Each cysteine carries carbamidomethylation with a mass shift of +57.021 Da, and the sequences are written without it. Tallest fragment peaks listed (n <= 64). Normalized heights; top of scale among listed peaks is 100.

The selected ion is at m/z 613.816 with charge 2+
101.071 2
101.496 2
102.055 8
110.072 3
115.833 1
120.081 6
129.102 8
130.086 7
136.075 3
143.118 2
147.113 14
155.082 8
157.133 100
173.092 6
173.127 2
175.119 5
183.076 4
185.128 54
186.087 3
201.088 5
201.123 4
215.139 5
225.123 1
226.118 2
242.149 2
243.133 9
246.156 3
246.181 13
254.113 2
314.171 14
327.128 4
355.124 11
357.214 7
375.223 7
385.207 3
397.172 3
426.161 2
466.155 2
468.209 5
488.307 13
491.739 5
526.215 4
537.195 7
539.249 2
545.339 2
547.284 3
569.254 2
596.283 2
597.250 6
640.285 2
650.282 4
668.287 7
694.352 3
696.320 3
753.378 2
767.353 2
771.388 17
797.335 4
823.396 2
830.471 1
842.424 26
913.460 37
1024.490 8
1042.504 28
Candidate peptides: {"ALEAAN(-nh3)GELEVK": "moderate, 70%"}
Measured neutral mass: 1225.617 Da
Annotation:
101.071 2 ?
101.496 2 ?
102.055 8 immonium E
110.072 3 ?
115.833 1 ?
120.081 6 ?
129.102 8 y1-H2O
130.086 7 y1-NH3
136.075 3 ?
143.118 2 ?
147.113 14 y1
155.082 8 ?
157.133 100 a2
173.092 6 int(EA-CO)
173.127 2 ?
175.119 5 ?
183.076 4 int(EA-H2O)
185.128 54 b2
186.087 3 ?
201.088 5 int(EA)
201.123 4 ?
215.139 5 int(LE-CO)
225.123 1 int(LE-H2O)
226.118 2 ?
242.149 2 ?
243.133 9 int(LE)
246.156 3 ?
246.181 13 y2
254.113 2 ?
314.171 14 b3
327.128 4 ?
355.124 11 int(AN(-nh3)GE)
357.214 7 y3-H2O
375.223 7 y3
385.207 3 b4
397.172 3 int(N(-nh3)GEL)
426.161 2 ?
466.155 2 ?
468.209 5 ?
488.307 13 y4
491.739 5 ?
526.215 4 ?
537.195 7 ?
539.249 2 ?
545.339 2 ?
547.284 3 ?
569.254 2 ?
596.283 2 ?
597.250 6 ?
640.285 2 ?
650.282 4 ?
668.287 7 ?
694.352 3 ?
696.320 3 ?
753.378 2 y7-H2O
767.353 2 ?
771.388 17 y7
797.335 4 ?
823.396 2 ?
830.471 1 ?
842.424 26 y8
913.460 37 y9
1024.490 8 y10-H2O
1042.504 28 y10

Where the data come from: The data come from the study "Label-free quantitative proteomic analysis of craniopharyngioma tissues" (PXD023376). The sample was prepared from Homo sapiens. The sample: material: tumor tissue; clinical group: papillary craniopharyngioma. Protease for the digest: trypsin. Fragment spectra were generated by HCD and measured on Q Exactive Plus.